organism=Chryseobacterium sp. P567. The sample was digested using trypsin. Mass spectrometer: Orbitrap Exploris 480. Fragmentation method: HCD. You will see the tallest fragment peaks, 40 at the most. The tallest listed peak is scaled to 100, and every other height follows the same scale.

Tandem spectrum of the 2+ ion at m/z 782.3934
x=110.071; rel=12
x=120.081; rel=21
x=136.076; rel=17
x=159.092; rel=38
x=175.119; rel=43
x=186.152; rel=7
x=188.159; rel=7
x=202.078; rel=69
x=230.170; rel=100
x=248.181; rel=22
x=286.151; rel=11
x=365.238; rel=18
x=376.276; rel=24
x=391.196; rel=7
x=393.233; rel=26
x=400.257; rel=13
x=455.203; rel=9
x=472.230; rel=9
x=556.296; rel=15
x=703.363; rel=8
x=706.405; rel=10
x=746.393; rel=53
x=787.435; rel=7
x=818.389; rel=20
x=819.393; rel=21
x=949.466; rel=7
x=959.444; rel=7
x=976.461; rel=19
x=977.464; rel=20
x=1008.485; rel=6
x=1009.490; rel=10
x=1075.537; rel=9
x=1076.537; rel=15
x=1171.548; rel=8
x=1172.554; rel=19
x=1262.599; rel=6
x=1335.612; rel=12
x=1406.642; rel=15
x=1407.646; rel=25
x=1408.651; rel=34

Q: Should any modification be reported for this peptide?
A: Yes. Modification list: a TMT 6/10/11-plex tag on the N-terminus.

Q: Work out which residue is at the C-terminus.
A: The residue is arginine (R).

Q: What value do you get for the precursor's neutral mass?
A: 1562.772 Da, calculated as (m/z − 1.00728) × 2.

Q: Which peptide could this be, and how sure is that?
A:
1) [+229.1629]-YYFDGTVWQR: very high

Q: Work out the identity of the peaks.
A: [(120.08, "immonium F"), (136.08, "immonium Y"), (159.09, "immonium W"), (175.12, "y1+"), (230.17, "intact tag"), (286.15, "y2-NH3+"), (365.24, "a1+"), (393.23, "b1+"), (472.23, "y3-NH3+"), (556.30, "b2+"), (703.36, "b3+"), (746.39, "y6+"), (818.39, "b4+"), (976.46, "b6+"), (977.46, "b6+ isotope"), (1008.49, "y8+"), (1075.54, "b7+"), (1171.55, "y9+")]

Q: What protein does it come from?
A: Uncharacterized protein (EU348_02750, A0A411DIE3, Chryseobacterium indologenes), residues 102 to 111.

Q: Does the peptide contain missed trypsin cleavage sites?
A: Count: 0.

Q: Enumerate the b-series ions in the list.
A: b1, b2, b3, b4, b6 and b7.